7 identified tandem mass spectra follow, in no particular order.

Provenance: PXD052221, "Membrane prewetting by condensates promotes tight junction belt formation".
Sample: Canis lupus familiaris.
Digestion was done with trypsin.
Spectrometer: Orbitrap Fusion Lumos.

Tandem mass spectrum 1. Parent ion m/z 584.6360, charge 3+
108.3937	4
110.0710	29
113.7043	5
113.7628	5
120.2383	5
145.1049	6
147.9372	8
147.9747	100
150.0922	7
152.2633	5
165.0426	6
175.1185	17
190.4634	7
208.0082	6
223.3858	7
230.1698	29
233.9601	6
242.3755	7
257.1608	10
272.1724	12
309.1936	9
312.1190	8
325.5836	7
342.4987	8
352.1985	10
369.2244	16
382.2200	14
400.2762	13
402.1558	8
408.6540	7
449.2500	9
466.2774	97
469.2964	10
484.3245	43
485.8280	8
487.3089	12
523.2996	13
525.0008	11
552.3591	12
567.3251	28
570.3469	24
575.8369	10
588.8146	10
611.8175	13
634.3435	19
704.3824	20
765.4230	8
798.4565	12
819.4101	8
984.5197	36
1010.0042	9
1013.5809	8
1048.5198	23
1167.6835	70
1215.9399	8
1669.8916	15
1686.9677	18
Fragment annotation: y1 +R = 175.1185, y2 +P = 272.1724, y3 +P = 369.2244, y4 +P = 466.2774, y5 +T = 567.3251, y6 +H = 704.3824, y7 +D = 819.4101, b2 +[TMT6plex]-AV = 400.2762, b3 +S = 487.3089, b4 +M[Oxidation] = 634.3435, b8 = 1048.5198, y3-NH3 = 352.1985, y4-NH3 = 449.2500, b3-H2O = 469.2964, b4-CH4SO = 570.3469, b6-CH4SO = 798.4565, b8-CH4SO = 984.5197, imm. H = 110.0710, intact tag = 230.1698
Top hit: [TMT6plex]-AVSM[Oxidation]LDADHTPPPR
Assignment confidence: 99%

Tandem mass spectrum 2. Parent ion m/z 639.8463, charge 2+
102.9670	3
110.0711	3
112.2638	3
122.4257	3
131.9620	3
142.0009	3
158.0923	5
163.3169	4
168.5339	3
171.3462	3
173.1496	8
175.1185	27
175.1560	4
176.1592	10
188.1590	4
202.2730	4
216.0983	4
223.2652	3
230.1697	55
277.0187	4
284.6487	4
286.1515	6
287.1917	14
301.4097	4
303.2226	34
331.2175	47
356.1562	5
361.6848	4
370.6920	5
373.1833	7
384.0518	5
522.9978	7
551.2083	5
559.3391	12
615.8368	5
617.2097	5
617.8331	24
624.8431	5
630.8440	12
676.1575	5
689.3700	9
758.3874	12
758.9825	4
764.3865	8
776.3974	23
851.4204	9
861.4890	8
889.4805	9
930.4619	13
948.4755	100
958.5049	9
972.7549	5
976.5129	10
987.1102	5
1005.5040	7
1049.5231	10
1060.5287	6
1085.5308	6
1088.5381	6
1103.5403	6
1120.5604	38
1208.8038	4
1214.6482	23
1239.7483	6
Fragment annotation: y1 +R = 175.1185, y7 = 764.3865, y8 +S = 851.4204, y9 +P = 948.4755, b1 +[TMT6plex]-T = 331.2175, b5 = 689.3700, b6 +S = 776.3974, b7 +L = 889.4805, b8 +S = 976.5129, y1-NH3 = 158.0923, y2-NH3 = 286.1515, y3-NH3 = 373.1833, y9-H2O = 930.4619, b6-H2O = 758.3874, b8-H2O = 958.5049, a1 = 303.2226, a7 = 861.4890, parent-H2O^2 = 630.8440, internal-SQ = 216.0983, intact tag = 230.1697
Top hit: [TMT6plex]-TPSSSSLSQR
Assignment confidence: 99%

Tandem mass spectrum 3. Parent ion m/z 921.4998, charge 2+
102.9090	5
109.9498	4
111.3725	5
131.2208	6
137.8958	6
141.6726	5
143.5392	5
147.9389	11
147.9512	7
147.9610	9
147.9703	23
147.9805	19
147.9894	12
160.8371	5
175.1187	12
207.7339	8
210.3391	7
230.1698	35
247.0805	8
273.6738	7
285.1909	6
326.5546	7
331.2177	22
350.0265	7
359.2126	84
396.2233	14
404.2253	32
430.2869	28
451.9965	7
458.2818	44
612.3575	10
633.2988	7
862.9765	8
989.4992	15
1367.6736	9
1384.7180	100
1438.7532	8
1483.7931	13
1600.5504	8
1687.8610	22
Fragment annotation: y1 +R = 175.1187, y4 +ASA = 404.2253, y6 +ND = 633.2988, y10 = 989.4992, y14 = 1384.7180, y15 +V = 1483.7931, b1 +[TMT6plex]-E = 359.2126, b2 +V = 458.2818, b4 +PG = 612.3575, a1 = 331.2177, a2 = 430.2869, internal-PGLQ = 396.2233, intact tag = 230.1698
Top hit: [TMT6plex]-EVPGLQSVVANDASAR
Assignment confidence: 90%

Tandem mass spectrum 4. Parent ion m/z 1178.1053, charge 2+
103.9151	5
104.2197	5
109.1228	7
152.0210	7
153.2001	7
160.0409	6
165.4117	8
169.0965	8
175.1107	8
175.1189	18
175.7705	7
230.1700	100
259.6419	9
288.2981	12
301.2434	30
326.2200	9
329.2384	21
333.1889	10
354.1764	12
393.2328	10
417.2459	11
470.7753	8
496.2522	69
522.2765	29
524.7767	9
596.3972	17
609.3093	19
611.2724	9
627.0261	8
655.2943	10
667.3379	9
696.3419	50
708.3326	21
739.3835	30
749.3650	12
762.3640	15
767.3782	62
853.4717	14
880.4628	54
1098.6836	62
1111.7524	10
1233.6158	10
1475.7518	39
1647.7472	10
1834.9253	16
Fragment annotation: y1 +R = 175.1189, y3 +AS = 333.1889, y4 +Y = 496.2522, y6 +PD = 708.3326, y14 = 1475.7518, b1 +[TMT6plex]-Y = 393.2328, b2 +E = 522.2765, b3 +S = 609.3093, b4 +S = 696.3419, b5 +A = 767.3782, b6 +L = 880.4628, b5-H2O = 749.3650, a5 = 739.3835, internal-PA = 169.0965, internal-PAGQ = 354.1764, intact tag = 230.1700
Top hit: [TMT6plex]-YESSALPAGQLTSLPDYASR
Assignment confidence: 99%

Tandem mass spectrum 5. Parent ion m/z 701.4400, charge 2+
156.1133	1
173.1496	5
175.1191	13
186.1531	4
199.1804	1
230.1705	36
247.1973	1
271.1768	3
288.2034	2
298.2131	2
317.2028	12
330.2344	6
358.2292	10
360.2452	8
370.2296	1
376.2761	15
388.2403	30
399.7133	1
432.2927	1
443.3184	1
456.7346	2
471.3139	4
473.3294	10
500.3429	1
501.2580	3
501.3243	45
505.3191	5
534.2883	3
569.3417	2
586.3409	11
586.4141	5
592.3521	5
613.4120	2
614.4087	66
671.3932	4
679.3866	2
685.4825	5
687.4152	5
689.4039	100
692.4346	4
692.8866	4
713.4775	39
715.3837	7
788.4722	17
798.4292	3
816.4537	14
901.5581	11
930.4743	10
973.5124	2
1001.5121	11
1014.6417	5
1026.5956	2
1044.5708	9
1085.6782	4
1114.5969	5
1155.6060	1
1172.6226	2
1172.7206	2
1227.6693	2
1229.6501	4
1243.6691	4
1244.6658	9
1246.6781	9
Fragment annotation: y1 +K[TMT6plex] = 376.2761, y2 +E = 505.3191, y3 +S = 592.3521, y4 +P = 689.4039, y5 +V = 788.4722, y6 +L = 901.5581, y7 +I = 1014.6417, y8 +A = 1085.6782, b1 +[TMT6plex]-S = 317.2028, b2 +A = 388.2403, b3 +I = 501.3243, b4 +L = 614.4087, b5 +V = 713.4775, b8 +PSE = 1026.5956, y4-H2O = 671.3932, b2-H2O = 370.2296, a2 = 360.2452, a3 = 473.3294, a4 = 586.4141, a5 = 685.4825, parent-H2O^2 = 692.4346, internal-AIL = 298.2131, intact tag = 230.1705
Top hit: [TMT6plex]-SAILVPSEK[TMT6plex]
Assignment confidence: 99%

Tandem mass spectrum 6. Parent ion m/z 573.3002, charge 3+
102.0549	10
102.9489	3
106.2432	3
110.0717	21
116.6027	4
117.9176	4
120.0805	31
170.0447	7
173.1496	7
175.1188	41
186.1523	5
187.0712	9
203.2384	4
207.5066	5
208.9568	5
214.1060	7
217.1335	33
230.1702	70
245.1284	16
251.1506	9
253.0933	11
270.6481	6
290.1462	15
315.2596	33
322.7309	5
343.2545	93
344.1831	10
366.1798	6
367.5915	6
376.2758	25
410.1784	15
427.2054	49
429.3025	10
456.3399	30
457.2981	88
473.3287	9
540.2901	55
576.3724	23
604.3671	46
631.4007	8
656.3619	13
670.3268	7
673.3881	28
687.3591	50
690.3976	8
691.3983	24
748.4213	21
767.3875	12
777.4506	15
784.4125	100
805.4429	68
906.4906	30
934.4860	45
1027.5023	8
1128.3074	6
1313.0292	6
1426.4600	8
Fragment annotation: y1 +R = 175.1188, y2 +D = 290.1462, y3 +H = 427.2054, y3^2 = 214.1060, y4 +I = 540.2901, y4^2 = 270.6481, y5 +F = 687.3591, y5^2 = 344.1831, y6 +P = 784.4125, y9 +GGE = 1027.5023, b1 +[TMT6plex]-I = 343.2545, b2 +N = 457.2981, b3 +F = 604.3671, b4 +S = 691.3983, b5 +G = 748.4213, b6 +G = 805.4429, b7 +E = 934.4860, y3-NH3 = 410.1784, y5-NH3 = 670.3268, y6-NH3 = 767.3875, b4-H2O = 673.3881, a1 = 315.2596, a2 = 429.3025, a3 = 576.3724, a6 = 777.4506, a7 = 906.4906, internal-GE = 187.0712, internal-PF-CO = 217.1335, internal-PF = 245.1284, internal-IH = 251.1506, internal-HD = 253.0933, internal-IHD = 366.1798, imm. E = 102.0549, imm. H = 110.0717, imm. F = 120.0805, intact tag = 230.1702
Top hit: [TMT6plex]-INFSGGEPFIHDR
Assignment confidence: 99%

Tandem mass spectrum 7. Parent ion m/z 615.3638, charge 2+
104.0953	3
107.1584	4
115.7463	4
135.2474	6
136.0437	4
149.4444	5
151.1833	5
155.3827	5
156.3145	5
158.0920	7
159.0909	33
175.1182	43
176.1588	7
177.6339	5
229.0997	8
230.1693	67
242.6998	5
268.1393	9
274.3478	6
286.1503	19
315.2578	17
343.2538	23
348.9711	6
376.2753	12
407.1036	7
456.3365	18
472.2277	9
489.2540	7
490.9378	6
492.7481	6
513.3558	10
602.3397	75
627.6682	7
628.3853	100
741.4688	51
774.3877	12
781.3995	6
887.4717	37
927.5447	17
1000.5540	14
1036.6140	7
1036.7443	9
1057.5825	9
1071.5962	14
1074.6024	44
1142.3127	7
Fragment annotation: y1 +R = 175.1182, y3 +WQ = 489.2540, y4 +L = 602.3397, y6 +GD = 774.3877, y7 +L = 887.4717, b1 +[TMT6plex]-L = 343.2538, b2 +L = 456.3365, b3 +G = 513.3558, b4 +D = 628.3853, b5 +L = 741.4688, b6 +W = 927.5447, y1-NH3 = 158.0920, y2-NH3 = 286.1503, y3-NH3 = 472.2277, a1 = 315.2578, imm. W = 159.0909, intact tag = 230.1693
Top hit: [TMT6plex]-LLGDLWQR
Assignment confidence: 99%